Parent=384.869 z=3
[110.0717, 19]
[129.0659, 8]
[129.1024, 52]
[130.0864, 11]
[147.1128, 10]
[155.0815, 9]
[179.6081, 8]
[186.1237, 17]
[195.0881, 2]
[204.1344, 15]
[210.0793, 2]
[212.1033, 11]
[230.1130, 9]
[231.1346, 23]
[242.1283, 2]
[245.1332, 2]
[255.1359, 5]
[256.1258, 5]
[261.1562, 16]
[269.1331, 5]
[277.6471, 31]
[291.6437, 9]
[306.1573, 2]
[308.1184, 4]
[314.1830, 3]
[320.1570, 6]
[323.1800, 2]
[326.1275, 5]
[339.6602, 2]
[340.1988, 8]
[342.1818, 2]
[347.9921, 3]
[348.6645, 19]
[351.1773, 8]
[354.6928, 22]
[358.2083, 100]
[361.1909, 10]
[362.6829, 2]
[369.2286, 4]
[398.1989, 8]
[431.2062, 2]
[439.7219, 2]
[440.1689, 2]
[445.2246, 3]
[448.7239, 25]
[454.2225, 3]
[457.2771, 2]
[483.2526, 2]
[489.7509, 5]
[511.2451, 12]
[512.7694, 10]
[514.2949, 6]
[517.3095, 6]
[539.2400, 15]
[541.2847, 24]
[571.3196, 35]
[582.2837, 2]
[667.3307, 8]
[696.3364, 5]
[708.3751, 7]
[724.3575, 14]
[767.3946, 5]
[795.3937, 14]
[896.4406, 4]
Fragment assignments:
Imm-H	110.0717
b2	129.0659
y1-H2O	129.1024
y1-NH3	130.0864
y1	147.1128
internal PG	155.0815
y4^2	179.6081
y2-H2O	186.1237
internal HG	195.0881
y2	204.1344
internal PGG	212.1033
y3	261.1562
y7-NH3^2	277.6471
b6^2	291.6437
b4	314.1830
b7^2	320.1570
internal GMH	326.1275
b8-H2O^2	339.6602
y4-H2O	340.1988
y11^3	342.1818
b8^2	348.6645
internal HGGV	351.1773
y8^2	354.6928
y4	358.2083
y12^3	361.1909
b9^2	398.1989
b5	445.2246
y10^2	448.7239
internal KGMH	454.2225
y5	457.2771
y11^2	512.7694
y6	514.2949
y12^2	541.2847
y7	571.3196
b6	582.2837
y8	708.3751
a9	767.3946
b9	795.3937
y10	896.4406
Sequences that fit:
* AGKGMHGGVPGGK: very high, 99%
Chemical formula: C48H81N17O14S | Matched intensity: 79% | Backbone bonds with an ion: 12 of 12 | Source protein: Extracellular glycoprotein lacritin (LACRT, Q9GZZ8) | Position in protein: 102-114 | Organism: Homo sapiens | Observed mass: 1151.585 Da

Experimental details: Source organism: Homo sapiens. Peptides were generated by digestion with trypsin. MS/MS fragmentation: HCD.